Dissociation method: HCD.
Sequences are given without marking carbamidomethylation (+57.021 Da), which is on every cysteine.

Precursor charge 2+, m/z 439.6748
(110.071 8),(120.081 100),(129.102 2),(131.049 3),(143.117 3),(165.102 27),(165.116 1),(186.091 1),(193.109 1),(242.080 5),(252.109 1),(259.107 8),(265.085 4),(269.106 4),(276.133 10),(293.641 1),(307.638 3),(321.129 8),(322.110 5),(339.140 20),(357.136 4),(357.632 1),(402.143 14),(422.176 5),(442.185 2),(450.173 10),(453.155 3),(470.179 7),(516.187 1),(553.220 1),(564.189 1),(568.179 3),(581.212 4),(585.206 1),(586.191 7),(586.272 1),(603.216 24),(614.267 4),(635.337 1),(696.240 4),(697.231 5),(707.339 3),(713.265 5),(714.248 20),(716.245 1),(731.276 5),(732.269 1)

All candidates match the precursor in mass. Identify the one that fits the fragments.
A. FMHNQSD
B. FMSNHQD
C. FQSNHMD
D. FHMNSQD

C, i.e. FQSNHMD.

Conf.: 0.99
Peak labels: 110.071: H immonium | 120.081: F immonium | 252.109: internal NH | 259.107: b2-NH3 | 265.085: y2 | 269.106: internal HM | 276.133: b2 | 307.638: b5++ | 321.129: internal SNH-H2O | 339.140: internal SNH | 357.136: y6-H2O++ | 357.632: y6-NH3++ | 402.143: y3 | 470.179: internal SNHM | 516.187: y4 | 585.206: y5-H2O | 586.191: y5-NH3 | 586.272: a5 | 603.216: y5 | 614.267: b5 | 713.265: y6-H2O | 714.248: y6-NH3 | 731.276: y6